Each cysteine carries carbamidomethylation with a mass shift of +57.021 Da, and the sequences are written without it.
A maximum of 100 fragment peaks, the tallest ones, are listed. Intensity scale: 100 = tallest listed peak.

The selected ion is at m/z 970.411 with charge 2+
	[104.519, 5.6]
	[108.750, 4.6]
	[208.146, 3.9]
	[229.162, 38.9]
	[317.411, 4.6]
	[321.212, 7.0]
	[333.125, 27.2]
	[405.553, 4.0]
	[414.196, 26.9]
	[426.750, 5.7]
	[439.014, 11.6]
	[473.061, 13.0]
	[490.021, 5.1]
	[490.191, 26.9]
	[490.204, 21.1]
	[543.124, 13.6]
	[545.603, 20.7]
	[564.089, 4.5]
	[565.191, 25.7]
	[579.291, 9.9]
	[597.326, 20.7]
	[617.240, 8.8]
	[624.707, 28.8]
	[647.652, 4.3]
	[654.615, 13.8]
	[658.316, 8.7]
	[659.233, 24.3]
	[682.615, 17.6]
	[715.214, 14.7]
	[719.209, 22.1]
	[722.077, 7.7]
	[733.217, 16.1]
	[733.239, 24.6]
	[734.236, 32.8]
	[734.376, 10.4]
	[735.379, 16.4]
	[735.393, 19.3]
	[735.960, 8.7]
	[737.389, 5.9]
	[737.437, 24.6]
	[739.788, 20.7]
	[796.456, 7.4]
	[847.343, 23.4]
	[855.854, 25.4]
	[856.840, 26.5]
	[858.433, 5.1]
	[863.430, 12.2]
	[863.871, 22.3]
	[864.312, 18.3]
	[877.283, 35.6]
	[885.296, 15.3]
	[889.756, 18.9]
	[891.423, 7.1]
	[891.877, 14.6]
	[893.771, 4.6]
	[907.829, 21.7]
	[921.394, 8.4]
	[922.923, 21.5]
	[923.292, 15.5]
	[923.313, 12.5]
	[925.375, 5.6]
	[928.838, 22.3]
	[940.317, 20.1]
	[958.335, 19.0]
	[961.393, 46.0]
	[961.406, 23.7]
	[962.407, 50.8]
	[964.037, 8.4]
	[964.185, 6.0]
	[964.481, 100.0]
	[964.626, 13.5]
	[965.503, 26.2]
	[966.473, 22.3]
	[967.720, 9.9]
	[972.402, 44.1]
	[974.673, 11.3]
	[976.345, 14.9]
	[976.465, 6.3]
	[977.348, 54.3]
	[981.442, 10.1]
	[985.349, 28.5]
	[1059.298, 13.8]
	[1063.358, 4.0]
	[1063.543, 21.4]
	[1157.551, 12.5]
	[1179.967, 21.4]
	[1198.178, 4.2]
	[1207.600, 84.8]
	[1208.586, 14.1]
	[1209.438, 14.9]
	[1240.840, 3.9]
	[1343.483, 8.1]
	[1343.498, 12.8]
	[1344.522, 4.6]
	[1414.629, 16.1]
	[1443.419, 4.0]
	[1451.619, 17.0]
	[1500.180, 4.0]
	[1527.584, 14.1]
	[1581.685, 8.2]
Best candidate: SAAEMY(+79.97)GSVTEHPSPSPL 99%
Formula: C80H123N20O32PS
Calculated mass: 1938.8071 Da
Share of listed intensity explained: 27%
From protein: Heterogeneous nuclear ribonucleoproteins C1/C2 (HNRNPC, P07910)
Taxon: Homo sapiens
Order not fixed by the main ion series: S1-A3, G7-S8, P13-S14, P15-L18
Annotation: 597.326 = y6, 734.376 = y7, 863.430 = y8, 964.481 = y9, 1063.543 = y10, 1207.600 = y12, 1581.685 = y14, 855.854 = y15++, 490.191 = b5, 733.217 = b6, 877.283 = b8, 976.345 = b9, 1343.498 = b12, 1527.584 = b14, 715.214 = b6-H2O, 958.335 = b9-H2O, 847.343 = b16-H2O++, 961.406 = parent-H2O++

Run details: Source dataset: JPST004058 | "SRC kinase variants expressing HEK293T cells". The material is from Homo sapiens. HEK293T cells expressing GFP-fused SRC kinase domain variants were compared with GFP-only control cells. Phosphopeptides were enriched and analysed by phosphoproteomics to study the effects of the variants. Sample conditions: strain: HEK293T; material: cell lysate; extract: TiO2 phosphopeptide enrichment. Proteolysis: trypsin.